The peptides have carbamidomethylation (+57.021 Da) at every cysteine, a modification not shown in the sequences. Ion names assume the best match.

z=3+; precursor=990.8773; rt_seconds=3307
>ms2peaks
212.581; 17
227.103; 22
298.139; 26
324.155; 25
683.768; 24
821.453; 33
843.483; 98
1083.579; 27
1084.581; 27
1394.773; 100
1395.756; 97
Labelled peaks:
227.103	int(PE)
298.139	int(PEA)
324.155	int(PPE)
821.453	y7
843.483	b8
1083.579	y9
1084.581	y9+i
1394.773	y12
Leading candidate: RPPPVPAQPPEPEALPTIYVITPTYAR
Chance of being right: 0.60
Competing matches: none

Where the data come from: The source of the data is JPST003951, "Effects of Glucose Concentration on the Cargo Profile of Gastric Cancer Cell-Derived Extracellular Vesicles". Taxonomy: Mus musculus. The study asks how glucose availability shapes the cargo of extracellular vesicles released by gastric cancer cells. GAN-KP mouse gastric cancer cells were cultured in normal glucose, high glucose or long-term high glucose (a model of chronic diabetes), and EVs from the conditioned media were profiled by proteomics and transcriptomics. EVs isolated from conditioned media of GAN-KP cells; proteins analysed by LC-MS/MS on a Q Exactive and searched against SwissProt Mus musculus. The sample: strain: GAN-KP gastric cancer cells; material: extracellular vesicles from conditioned medium. The digesting enzyme was trypsin. Which instrument? Q Exactive.